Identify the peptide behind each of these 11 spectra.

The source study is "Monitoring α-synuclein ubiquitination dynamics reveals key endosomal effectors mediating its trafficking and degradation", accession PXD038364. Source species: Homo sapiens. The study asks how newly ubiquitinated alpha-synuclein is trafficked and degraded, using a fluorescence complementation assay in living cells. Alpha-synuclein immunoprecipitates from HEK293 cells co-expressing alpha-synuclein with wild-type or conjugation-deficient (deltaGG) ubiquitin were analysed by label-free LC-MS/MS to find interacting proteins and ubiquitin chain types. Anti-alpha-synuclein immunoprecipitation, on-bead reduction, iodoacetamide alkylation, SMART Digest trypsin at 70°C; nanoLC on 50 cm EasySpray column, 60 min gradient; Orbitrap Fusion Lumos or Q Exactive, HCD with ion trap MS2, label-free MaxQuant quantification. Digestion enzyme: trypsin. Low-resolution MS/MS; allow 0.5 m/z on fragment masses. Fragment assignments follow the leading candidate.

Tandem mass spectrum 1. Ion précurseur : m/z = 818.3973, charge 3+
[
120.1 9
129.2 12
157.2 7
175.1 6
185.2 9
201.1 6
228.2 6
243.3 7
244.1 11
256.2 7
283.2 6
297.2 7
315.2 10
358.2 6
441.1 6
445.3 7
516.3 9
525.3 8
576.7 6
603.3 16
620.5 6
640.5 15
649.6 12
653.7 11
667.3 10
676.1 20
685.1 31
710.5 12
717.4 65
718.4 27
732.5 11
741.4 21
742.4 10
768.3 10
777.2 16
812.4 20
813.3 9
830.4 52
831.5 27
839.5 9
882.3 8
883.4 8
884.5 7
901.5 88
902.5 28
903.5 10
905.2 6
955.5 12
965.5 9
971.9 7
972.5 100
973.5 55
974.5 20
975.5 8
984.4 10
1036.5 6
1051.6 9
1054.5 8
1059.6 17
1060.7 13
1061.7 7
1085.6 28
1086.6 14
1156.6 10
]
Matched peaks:
  175.1 y1 +R
  516.3 y3 +C[+125.0477]L
  603.3 y4 +S
  717.4 y5 +N
  830.4 y6 +L
  901.5 y7 +A
  972.5 y8 +A
  1085.6 y9 +I
  1156.6 y10 +A
  244.1 b2 +DK
  315.2 b3 +A
  710.5 b7
  839.5 b8 +E
  649.6 b11^2 +C[+125.0477]ET
  685.1 b12^2 +A
  741.4 b13^2 +I
  777.2 b14^2 +A
  157.2 y1-H2O
  955.5 y8-NH3
  620.5 y11-H2O^2
  297.2 b3-H2O
  640.5 b11-H2O^2
  732.5 b13-H2O^2
  718.4 y5 iso1
  831.5 y6 iso1
  902.5 y7 iso1
  973.5 y8 iso1
  1086.6 y9 iso1
Putative peptide: DKAPGQLEC[+125.0477]ETAIAALNSC[+125.0477]LR
P(correct): 90%
Taxon: Homo sapiens

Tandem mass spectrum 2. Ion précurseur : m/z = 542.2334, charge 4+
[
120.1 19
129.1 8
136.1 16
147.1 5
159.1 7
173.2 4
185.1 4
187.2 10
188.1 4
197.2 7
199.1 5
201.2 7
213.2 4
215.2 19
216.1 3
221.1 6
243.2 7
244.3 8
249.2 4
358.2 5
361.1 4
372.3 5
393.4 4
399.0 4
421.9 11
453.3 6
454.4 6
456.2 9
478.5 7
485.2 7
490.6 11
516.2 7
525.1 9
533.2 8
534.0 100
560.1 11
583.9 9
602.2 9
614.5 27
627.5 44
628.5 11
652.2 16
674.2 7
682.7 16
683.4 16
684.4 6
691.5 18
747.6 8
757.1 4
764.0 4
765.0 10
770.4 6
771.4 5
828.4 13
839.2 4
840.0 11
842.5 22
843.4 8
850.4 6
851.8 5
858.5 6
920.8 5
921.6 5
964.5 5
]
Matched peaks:
  770.4 y5
  583.9 y9^2
  627.5 y10^2 +S
  691.5 y11^2 +Q
  765.0 y12^2 +F
  221.1 b2 +YG
  602.2 b12^2
  120.1 F immonium
  136.1 Y immonium
Putative peptide: YGDGGSTFQSTTGHC[+125.0477]VHMR
P(correct): 90%
Taxon: Homo sapiens

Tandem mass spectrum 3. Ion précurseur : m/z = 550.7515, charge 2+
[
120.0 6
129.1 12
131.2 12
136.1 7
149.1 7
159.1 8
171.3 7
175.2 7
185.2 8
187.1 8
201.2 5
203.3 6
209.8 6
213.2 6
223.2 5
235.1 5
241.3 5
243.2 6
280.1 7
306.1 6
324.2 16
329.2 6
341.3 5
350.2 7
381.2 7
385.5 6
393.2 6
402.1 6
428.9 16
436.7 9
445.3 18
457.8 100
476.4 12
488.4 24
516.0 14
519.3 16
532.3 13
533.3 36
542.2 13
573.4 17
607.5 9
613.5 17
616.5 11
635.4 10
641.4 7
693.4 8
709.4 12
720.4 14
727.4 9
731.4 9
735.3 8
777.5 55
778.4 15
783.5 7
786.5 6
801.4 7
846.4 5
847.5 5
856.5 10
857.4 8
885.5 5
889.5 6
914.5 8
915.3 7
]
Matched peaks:
  175.2 y1 +R
  573.4 y4 +IGC[+125.0477]
  720.4 y5 +F
  777.5 y6 +G
  914.5 y7 +H
  457.8 y7^2
  187.1 b2 +GE
  324.2 b3 +H
  381.2 b4 +G
  641.4 b6 +FI
  306.1 b3-H2O
  159.1 a2
  120.0 F immonium
  778.4 y6 iso1
Putative peptide: GEHGFIGC[+125.0477]R
P(correct): 90%
Taxon: Homo sapiens

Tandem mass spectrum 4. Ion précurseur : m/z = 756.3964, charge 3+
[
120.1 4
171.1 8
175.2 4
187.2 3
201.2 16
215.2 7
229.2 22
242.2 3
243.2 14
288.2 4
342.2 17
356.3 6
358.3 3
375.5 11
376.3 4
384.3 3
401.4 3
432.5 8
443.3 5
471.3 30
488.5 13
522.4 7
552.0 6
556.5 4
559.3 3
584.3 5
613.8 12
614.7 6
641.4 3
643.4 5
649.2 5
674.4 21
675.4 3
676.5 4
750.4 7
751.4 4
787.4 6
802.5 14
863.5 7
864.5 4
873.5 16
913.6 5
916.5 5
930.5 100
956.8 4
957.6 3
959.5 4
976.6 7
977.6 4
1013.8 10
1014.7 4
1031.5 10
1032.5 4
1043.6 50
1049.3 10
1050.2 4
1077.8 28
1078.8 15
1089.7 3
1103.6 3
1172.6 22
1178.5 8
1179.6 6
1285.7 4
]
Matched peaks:
  488.5 y3 +IC[+125.0477]K
  559.3 y4 +A
  674.4 y5 +D
  787.4 y6 +I
  916.5 y7 +E
  1031.5 y8 +D
  1178.5 y9 +F
  956.8 y16^2
  1013.8 y17^2 +N
  1049.3 y18^2 +A
  1077.8 y19^2 +G
  171.1 b2 +LG
  242.2 b3 +A
  356.3 b4 +N
  443.3 b5 +S
  863.5 b9
  432.5 b9^2
  976.6 b10 +I
  1089.7 b11 +I
  358.3 y2-NH3
  471.3 y3-NH3
  375.5 y2 or b8^2
  120.1 F immonium
  675.4 y5 iso1
  864.5 b9 iso1
  977.6 b10 iso1
  1032.5 y8 iso1
  1179.6 y9 iso1
Putative peptide: LGANSGLHIIIFDEIDAIC[+125.0477]K
P(correct): 90%
Taxon: Homo sapiens

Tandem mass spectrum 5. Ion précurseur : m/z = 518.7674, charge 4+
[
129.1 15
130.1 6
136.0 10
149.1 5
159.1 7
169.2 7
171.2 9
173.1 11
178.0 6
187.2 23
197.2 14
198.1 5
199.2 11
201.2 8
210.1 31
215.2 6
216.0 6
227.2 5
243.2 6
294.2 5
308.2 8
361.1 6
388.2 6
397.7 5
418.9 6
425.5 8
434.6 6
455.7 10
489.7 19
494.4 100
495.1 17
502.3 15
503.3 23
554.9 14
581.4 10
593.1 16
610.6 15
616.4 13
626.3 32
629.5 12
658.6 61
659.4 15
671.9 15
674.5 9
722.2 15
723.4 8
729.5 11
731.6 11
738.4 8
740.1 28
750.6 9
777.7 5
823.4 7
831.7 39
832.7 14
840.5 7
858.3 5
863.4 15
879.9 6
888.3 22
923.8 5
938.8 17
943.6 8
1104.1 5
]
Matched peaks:
  581.4 y5
  502.3 y8^2 +GC[+125.0477]H
  610.6 y10^2 +TD
  674.5 y11^2 +K
  731.6 y12^2 +N
  831.7 y14^2 +SI
  888.3 y15^2 +I
  938.8 y16^2 +T
  626.3 y16^3
  658.6 y17^3 +P
  197.2 b2 +VP
  863.4 b15^2
  129.1 y1-H2O
  169.2 a2
  554.9 b11-H2O^2 or y14^3
  136.0 Y immonium
Putative peptide: VPTISINKTDGC[+125.0477]HAYLSK
P(correct): 90%
Taxon: Homo sapiens

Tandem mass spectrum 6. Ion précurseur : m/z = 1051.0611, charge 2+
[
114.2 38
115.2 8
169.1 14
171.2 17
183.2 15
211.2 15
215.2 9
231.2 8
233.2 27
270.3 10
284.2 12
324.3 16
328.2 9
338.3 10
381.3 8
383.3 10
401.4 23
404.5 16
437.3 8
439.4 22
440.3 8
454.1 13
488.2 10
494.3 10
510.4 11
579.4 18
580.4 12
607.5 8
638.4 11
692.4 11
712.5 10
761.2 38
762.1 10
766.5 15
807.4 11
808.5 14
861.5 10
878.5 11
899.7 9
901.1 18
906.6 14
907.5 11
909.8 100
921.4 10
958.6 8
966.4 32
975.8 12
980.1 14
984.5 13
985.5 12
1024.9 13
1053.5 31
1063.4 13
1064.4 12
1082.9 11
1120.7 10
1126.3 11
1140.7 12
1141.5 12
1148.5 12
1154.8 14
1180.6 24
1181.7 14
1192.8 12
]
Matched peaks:
  338.3 y2 +YR
  1180.6 y8
  909.8 y14^2
  966.4 y15^2 +L
  171.2 b2 +AV
  284.2 b3 +L
  381.3 b4 +P
  494.3 b5 +L
  607.5 b6 +L
  921.4 b9 +DAQ
  579.4 a6
  1181.7 y8 iso1
Putative peptide: AVLPLLDAQQPC[+125.0477]YLLYR
P(correct): 90%
Taxon: Homo sapiens

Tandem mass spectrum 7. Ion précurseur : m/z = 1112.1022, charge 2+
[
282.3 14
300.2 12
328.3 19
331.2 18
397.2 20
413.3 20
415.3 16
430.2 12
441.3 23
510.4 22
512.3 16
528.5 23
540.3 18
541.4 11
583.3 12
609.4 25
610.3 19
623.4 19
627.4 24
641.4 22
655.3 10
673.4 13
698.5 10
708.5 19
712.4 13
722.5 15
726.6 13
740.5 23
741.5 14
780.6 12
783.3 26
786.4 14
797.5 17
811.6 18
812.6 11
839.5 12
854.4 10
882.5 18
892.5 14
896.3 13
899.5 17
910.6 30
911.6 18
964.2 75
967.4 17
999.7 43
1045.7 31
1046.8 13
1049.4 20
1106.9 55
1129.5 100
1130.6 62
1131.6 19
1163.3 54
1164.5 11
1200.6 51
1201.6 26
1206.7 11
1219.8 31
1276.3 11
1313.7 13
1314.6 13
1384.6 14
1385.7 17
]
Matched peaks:
  1129.5 y10
  1200.6 y11 +A
  1313.7 y12 +L
  1384.6 y13 +A
  300.2 b3 +LSV
  413.3 b4 +L
  528.5 b5 +D
  641.4 b6 +L
  740.5 b7 +V
  839.5 b8 +V
  910.6 b9 +A
  282.3 b3-H2O
  510.4 b5-H2O
  623.4 b6-H2O
  722.5 b7-H2O
  892.5 b9-H2O
  712.4 a7
  811.6 a8
  741.5 b7 iso1
  911.6 b9 iso1
  1130.6 y10 iso1
  1201.6 y11 iso1
  1314.6 y12 iso1
Putative peptide: LSVLDLVVALAPC[+125.0477]ADEAAISK
P(correct): 90%
Taxon: Homo sapiens

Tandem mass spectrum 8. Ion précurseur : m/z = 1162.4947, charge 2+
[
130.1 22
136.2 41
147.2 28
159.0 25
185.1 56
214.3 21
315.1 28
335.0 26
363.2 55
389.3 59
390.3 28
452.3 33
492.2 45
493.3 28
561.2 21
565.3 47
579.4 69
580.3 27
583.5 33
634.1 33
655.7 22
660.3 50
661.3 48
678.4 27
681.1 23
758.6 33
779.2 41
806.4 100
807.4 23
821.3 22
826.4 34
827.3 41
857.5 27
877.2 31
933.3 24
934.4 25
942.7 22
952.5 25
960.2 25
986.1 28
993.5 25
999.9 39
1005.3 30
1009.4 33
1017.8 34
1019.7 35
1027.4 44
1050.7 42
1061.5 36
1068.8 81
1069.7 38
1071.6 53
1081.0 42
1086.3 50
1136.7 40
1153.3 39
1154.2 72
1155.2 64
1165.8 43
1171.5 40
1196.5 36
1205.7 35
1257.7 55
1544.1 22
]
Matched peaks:
  452.3 y3 +NYR
  565.3 y4 +I
  826.4 y6 +NF
  363.2 b3 +[-17.0265]-QNH
  492.2 b4 +E
  579.4 b5 +S
  678.4 b6 +V
  806.4 b7 +Q
  561.2 b5-H2O
  660.3 b6-H2O
  1153.3 precursor-H2O^2
  136.2 Y immonium
  159.0 W immonium
  580.3 b5 iso1
  807.4 b7 iso1
Putative peptide: [-17.0265]-QNHESVQWC[+125.0477]YDNFINYR
P(correct): 90%
Taxon: Homo sapiens

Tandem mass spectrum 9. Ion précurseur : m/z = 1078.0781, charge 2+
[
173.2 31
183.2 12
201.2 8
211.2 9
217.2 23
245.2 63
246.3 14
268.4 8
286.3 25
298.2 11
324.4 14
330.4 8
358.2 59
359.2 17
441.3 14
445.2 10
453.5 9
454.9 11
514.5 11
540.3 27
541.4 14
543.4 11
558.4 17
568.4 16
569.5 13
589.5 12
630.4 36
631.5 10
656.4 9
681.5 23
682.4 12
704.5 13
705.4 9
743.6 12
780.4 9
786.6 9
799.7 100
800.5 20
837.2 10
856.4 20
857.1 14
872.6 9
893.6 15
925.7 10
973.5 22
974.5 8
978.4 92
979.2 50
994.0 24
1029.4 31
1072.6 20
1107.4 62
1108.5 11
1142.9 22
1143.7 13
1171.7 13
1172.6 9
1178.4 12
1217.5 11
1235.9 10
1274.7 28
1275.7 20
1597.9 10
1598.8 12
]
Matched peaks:
  589.5 y5
  704.5 y6 +D
  1217.5 y10
  1274.7 y11 +G
  1597.9 y14 +PLL
  799.7 y14^2
  978.4 y17^2 +PFL
  201.2 b2 +TV
  298.2 b3 +P
  445.2 b4 +F
  558.4 b5 +L
  245.2 y2-NH3
  358.2 y3-NH3
  183.2 b2-H2O
  540.3 b5-H2O
  173.2 a2
  359.2 y3-NH3 iso1
  1275.7 y11 iso1
  1598.8 y14 iso1
Putative peptide: TVPFLPLLGGC[+125.0477]IDDTILSR
P(correct): 90%
Taxon: Homo sapiens

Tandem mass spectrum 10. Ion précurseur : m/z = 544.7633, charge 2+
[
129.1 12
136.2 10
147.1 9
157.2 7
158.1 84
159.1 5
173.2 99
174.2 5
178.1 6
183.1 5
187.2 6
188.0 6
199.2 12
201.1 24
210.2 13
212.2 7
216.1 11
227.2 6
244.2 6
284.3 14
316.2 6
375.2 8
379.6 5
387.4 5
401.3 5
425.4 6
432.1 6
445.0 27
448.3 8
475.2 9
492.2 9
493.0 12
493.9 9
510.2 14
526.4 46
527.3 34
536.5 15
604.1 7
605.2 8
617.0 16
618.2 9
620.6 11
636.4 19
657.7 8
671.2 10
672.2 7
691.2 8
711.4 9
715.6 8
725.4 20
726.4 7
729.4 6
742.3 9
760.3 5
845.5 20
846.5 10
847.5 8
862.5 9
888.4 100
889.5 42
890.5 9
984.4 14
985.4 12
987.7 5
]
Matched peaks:
  147.1 y1 +K
  284.3 y2 +H
  725.4 y5 +C[+125.0477]NV
  888.4 y6 +Y
  445.0 y6^2
  987.7 y7 +V
  201.1 b2 +TV
  129.1 y1-H2O
  183.1 b2-H2O
  173.2 a2
  136.2 Y immonium
  726.4 y5 iso1
  889.5 y6 iso1
Putative peptide: TVYC[+125.0477]NVHK
P(correct): 90%
Taxon: Homo sapiens

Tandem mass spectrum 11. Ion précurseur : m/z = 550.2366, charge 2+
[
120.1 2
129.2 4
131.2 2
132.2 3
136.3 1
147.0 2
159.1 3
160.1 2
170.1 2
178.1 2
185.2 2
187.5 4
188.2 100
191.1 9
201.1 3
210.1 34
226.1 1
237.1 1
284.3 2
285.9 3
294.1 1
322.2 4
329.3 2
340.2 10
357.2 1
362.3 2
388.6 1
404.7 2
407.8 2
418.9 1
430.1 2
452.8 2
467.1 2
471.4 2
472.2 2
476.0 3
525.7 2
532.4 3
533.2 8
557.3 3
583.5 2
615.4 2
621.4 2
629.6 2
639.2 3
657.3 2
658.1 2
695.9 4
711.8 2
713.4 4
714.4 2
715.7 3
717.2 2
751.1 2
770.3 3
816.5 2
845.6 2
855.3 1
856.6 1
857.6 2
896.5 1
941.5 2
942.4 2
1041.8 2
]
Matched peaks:
  557.3 y4
  713.4 y6 +GV
  941.5 y7 +C[+125.0477]
  471.4 y7^2
  159.1 b2 +SA
  639.2 y5-NH3
  131.2 a2
  714.4 y6 iso1
Putative peptide: SAC[+125.0477]GVC[+125.0477]PGR
P(correct): 90%
Taxon: Homo sapiens